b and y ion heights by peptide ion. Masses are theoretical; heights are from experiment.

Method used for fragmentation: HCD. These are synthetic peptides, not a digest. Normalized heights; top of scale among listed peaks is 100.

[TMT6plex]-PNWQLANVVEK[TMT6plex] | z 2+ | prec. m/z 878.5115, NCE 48
```text
327.22 / 4 b1
376.28 / 56 y1
441.27 / 100 b2
505.32 / 27 y2
604.39 / 17 y3
627.35 / 47 b3
703.46 / 5 y4
755.40 / 62 b4
817.50 / 5 y5
868.49 / 22 b5
888.54 / 4 y6
939.52 / 9 b6
1053.57 / 12 b7
```

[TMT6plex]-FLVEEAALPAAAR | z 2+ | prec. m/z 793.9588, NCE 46
```text
175.12 / 66 y1
246.16 / 9 y2
317.19 / 7 y3
335.21 / 3 y7^2
377.24 / 100 b1
388.23 / 4 y4
485.28 / 32 y5
490.32 / 57 b2
589.39 / 32 b3
598.37 / 6 y6
669.40 / 6 y7
718.43 / 32 b4
740.44 / 16 y8
847.48 / 38 b5
869.48 / 9 y9
918.51 / 23 b6
989.55 / 12 b7
998.53 / 6 y10
1097.59 / 5 y11
1102.63 / 1 b8
1210.68 / 4 y12
```

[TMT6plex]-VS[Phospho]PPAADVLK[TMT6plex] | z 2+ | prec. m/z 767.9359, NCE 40
```text
329.24 / 66 b1
376.28 / 100 y1
471.79 / 2 y7^2
489.36 / 47 y2
496.24 / 11 b2
520.32 / 12 y8^2
588.43 / 59 y3
703.46 / 19 y4
774.49 / 18 y5
845.53 / 12 y6
942.58 / 32 y7
947.44 / 2 b7
1039.63 / 53 y8
```

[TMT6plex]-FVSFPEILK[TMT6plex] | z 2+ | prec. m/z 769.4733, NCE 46
```text
376.28 / 47 y1
377.24 / 100 b1
476.31 / 51 b2
489.36 / 27 y2
563.34 / 55 b3
602.44 / 12 y3
710.41 / 14 b4
731.49 / 4 y4
807.46 / 1 b5
828.54 / 16 y5
936.50 / 7 b6
975.61 / 2 y6
1062.64 / 1 y7
```

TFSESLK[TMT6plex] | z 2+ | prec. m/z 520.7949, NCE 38
```text
249.12 / 37 b2
336.16 / 7 b3
376.28 / 100 y1
489.36 / 33 y2
576.39 / 85 y3
705.43 / 25 y4
792.47 / 90 y5
```

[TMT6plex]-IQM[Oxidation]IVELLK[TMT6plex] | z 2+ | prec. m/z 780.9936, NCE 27
```text
343.25 / 98 b1
376.28 / 100 y1
471.31 / 38 b2
489.36 / 43 y2
602.44 / 50 y3
609.87 / 10 y8^2
618.35 / 17 b3
731.49 / 52 y4
830.55 / 55 y5
943.64 / 14 y6
959.54 / 32 b6
1072.63 / 20 b7
1090.67 / 14 y7
1185.71 / 32 b8
1218.73 / 36 y8
```

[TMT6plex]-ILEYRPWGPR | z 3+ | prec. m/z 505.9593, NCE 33
```text
175.12 / 4 y1
306.67 / 9 y5^2
329.19 / 4 y3
343.25 / 6 b1
452.78 / 17 b5^2
456.34 / 9 b2
466.25 / 100 y7^2
515.27 / 3 y4
585.38 / 38 b3
587.31 / 4 y9^2
594.34 / 3 b7^2
612.33 / 21 y5
622.85 / 11 b8^2
671.38 / 4 b9^2
748.44 / 2 b4
```

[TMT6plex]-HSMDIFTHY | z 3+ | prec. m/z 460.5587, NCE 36
```text
182.08 / 5 y1
184.12 / 27 b1^2
227.63 / 33 b2^2
293.15 / 3 b3^2
319.14 / 70 y2
350.67 / 62 b4^2
367.23 / 91 b1
407.21 / 6 b5^2
420.19 / 19 y3
454.26 / 77 b2
567.26 / 16 y4
585.30 / 14 b3
680.34 / 4 y5
700.33 / 100 b4
795.37 / 10 y6
813.41 / 25 b5
960.48 / 8 b6
```

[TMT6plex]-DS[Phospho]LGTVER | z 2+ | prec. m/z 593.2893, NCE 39
```text
175.12 / 100 y1
304.16 / 6 y2
345.20 / 32 b1
403.23 / 5 y3
504.28 / 5 y4
512.20 / 5 b2
561.30 / 16 y5
674.38 / 15 y6
682.30 / 3 b4
```

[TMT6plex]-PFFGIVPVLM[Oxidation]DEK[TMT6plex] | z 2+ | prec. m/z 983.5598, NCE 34
```text
376.28 / 50 y1
474.29 / 50 b2
505.32 / 100 y2
620.35 / 30 y3
621.36 / 50 b3
678.38 / 50 b4
791.47 / 90 b5
890.53 / 100 b6
1076.59 / 20 y7
```

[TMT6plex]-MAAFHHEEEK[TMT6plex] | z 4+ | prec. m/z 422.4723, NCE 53
```text
361.21 / 100 b1
376.28 / 36 y1
432.25 / 78 b2
503.28 / 48 b3
505.32 / 6 y2
634.36 / 2 y3
650.35 / 13 b4
763.40 / 2 y4
787.41 / 2 b5
```

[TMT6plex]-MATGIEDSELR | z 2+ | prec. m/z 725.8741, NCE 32
```text
175.12 / 70 y1
288.20 / 88 y2
361.21 / 40 b1
432.25 / 29 b2
504.28 / 100 y4
533.30 / 18 b3
590.32 / 20 b4
619.30 / 17 y5
703.40 / 48 b5
748.35 / 7 y6
832.44 / 26 b6
918.45 / 20 y8
947.47 / 88 b7
1019.50 / 25 y9
1034.50 / 19 b8
1090.54 / 44 y10
1163.55 / 60 b9
1276.63 / 21 b10
```